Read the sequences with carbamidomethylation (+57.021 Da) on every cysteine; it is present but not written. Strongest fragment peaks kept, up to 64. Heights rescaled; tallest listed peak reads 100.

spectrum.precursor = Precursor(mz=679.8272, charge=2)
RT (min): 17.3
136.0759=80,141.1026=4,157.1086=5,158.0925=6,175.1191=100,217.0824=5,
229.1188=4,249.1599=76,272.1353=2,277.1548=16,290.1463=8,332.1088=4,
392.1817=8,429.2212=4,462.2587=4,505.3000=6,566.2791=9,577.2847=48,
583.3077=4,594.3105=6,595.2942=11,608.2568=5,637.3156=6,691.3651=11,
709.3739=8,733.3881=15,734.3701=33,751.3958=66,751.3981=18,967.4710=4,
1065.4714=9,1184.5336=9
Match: YIDTDPAHRDR (0.99)
Bonds covered: 6 of 10; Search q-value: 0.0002; Measured neutral mass: 1357.640 Da
Fragment annotation: 175.1191 y1 | 290.1463 y2 | 583.3077 y4 | 751.3958 y6 | 967.4710 y8 | 277.1548 b2 | 392.1817 b3 | 608.2568 b5 | 1184.5336 b10 | 157.1086 y1-H2O | 158.0925 y1-NH3 | 272.1353 y2-H2O | 429.2212 y3-NH3 | 566.2791 y4-NH3 | 637.3156 y5-NH3 | 733.3881 y6-H2O | 734.3701 y6-NH3 | 1065.4714 y9-NH3 | 249.1599 a2 | 217.0824 DT internal | 229.1188 ID internal | 332.1088 DTD internal | 462.2587 PAHR internal | 577.2847 PAHRD internal | 136.0759 imm(Y)

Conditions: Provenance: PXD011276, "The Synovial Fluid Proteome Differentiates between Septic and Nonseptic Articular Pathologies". Species sampled: Equus caballus. Sample conditions: material: synovial fluid; health: osteochondrosis; extract: ProteoMiner low-abundance protein enrichment, on-bead tryptic digest. For digestion, trypsin was used. The instrument was Q Exactive.